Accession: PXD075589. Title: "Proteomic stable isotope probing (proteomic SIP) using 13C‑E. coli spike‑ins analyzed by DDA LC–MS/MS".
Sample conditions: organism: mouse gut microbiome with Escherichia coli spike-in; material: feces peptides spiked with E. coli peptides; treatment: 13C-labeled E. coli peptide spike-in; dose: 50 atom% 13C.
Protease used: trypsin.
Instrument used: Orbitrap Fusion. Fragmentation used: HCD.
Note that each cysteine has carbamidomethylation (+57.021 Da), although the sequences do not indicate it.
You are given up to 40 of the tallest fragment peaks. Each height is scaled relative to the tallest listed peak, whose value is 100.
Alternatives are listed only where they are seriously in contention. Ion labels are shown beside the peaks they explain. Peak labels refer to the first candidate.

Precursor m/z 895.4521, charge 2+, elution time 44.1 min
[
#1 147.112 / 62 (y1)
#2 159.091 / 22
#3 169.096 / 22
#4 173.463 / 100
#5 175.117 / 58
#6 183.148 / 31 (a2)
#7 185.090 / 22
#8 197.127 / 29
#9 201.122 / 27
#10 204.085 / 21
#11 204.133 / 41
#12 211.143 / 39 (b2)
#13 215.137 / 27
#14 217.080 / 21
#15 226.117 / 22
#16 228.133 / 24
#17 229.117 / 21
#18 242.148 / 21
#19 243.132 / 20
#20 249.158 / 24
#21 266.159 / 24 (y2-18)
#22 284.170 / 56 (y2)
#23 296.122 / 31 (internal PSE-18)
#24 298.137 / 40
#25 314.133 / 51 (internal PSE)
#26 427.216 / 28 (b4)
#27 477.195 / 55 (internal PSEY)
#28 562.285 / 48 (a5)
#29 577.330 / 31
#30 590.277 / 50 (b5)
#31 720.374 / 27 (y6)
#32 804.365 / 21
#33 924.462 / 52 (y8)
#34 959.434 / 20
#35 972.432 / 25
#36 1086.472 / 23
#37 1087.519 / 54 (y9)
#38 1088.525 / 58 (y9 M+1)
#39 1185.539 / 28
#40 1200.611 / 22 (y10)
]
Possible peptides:
- LPSEYIYGFGEHIHK (confidence 99%)
Chemical formula: C85H120N20O23 | Cleavages seen: 8 of 14 | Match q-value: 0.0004 | Observed mass: 1788.890 Da | Residues whose order the peaks leave open: L1-P2, S3-E4, G8-F9, G10-I13